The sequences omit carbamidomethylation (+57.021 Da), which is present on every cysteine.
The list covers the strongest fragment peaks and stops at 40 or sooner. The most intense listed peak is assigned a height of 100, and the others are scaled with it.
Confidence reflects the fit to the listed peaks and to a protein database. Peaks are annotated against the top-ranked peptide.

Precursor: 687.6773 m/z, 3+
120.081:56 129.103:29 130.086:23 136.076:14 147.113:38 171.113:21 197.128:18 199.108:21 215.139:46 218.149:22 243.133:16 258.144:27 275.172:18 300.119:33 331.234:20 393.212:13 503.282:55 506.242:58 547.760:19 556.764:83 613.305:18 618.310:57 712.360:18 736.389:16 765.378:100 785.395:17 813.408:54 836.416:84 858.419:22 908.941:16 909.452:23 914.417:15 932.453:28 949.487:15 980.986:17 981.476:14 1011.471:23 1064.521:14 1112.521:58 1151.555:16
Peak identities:
765.378	y7
836.416	y8
556.764	b10^2
1112.521	b10
618.310	y6
120.081	imm. F
503.282	y5
813.408	b7
147.113	y1
300.119	internal-PSD
129.103	y1-18
130.086	y1-17
218.149	y2
199.108	b2
171.113	a2
331.234	y3
547.760	b10-18^2
712.360	internal-PEERSL
1151.555	y11
1064.521	y10
Call: TPEERSLPSDLAFN(+0.98)GDLAK
Probability correct: 0.99
Close rivals: none close
Modifications: deamidation on N14; Monoisotopic mass: 2060.0062 Da; Protein match: 182 kDa tankyrase-1-binding protein (TNKS1BP1, Q9C0C2); Location: 239-257; Neutral mass: 2060.010 Da

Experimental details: The sample under study is from Homo sapiens. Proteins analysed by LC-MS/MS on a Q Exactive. Sample conditions: method: Q Exactive, LC-MS/MS. The protease here was trypsin. MS/MS fragmentation: HCD.